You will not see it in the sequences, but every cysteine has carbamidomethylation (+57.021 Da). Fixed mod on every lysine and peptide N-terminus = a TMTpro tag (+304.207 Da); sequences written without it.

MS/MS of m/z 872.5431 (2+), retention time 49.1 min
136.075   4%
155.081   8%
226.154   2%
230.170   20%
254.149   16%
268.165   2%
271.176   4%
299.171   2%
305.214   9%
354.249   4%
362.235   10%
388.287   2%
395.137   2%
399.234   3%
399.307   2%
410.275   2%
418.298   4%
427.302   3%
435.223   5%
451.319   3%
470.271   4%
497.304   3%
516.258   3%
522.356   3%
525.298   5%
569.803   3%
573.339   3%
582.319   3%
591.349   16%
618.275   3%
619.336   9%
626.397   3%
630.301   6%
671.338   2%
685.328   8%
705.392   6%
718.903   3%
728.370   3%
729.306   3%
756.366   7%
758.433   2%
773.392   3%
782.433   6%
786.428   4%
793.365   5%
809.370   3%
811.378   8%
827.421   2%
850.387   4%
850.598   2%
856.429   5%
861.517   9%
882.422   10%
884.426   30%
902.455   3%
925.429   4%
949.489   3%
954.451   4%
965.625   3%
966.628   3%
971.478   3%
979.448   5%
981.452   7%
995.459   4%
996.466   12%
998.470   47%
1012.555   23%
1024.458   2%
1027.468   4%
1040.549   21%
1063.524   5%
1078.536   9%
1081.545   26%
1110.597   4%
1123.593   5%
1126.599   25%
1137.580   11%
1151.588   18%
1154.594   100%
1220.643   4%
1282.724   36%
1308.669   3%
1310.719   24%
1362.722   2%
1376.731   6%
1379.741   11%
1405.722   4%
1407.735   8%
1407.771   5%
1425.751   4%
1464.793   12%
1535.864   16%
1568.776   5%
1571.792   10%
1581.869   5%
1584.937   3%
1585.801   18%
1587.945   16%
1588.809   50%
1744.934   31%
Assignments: 451.319 = y1 +K, 522.356 = y2 +A, 418.298 = b1 +L, 850.598 = b2 +K, 965.625 = b3 +D, 305.214 = tag ion, 966.628 = b3 13C
Potential peptides:
1) LKDQEAK, probable
PTMs: only the fixed ones
Calculated mass: 1743.0712 Da
Error: +0.2 ppm
Matched intensity: 3%
Cleavages seen: 5 of 6
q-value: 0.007

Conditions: The sample was obtained from Mus musculus. The sample: material: chondrocytes; extract: total protein (unenriched); fraction: 11. The peptides come from proteins digested with trypsin. The peptides were measured on Orbitrap Fusion Lumos.